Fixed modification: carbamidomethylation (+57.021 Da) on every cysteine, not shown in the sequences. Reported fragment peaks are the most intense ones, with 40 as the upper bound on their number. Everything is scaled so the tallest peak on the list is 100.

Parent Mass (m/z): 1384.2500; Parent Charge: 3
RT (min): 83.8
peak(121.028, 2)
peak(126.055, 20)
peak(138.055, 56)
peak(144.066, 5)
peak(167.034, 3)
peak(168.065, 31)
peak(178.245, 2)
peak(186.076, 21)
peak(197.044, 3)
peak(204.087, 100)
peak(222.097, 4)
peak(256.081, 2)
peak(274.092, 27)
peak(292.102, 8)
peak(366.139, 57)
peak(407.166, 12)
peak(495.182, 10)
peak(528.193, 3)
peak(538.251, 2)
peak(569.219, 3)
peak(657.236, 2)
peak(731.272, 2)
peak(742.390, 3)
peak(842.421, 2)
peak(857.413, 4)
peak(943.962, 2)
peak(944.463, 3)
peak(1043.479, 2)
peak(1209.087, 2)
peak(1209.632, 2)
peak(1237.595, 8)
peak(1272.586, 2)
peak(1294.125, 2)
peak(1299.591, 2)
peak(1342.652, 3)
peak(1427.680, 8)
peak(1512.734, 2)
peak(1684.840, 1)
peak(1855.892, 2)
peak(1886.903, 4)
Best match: LANLTQGEDQYYLR, glycosylated (about 2467 Da of glycan, composition uncertain), 90%
Precursor neutral mass: 4149.728 Da
Ions assigned:
- 138.055: ox HexNAc fragment
- 144.066: ox HexNAc fragment
- 168.065: ox HexNAc-2H2O
- 186.076: ox HexNAc-H2O
- 204.087: ox HexNAc
- 366.139: ox HexHexNAc
- 528.193: ox Hex2HexNAc
- 742.390: y5
- 842.421: Y0^2+
- 857.413: y6
- 943.962: Y1^2+
- 944.463: Y1^2+ isotope
- 1043.479: y8
- 1272.586: y10
- 1886.903: Y1

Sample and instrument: The sample is from Homo sapiens. The sample: material: intervertebral disc; extract: 4M guanidine hydrochloride extract, tryptic peptides; fraction: high pH reversed-phase fraction 2. Enzyme: trypsin. Mass spectrometer Orbitrap Fusion Lumos, fragmentation HCD.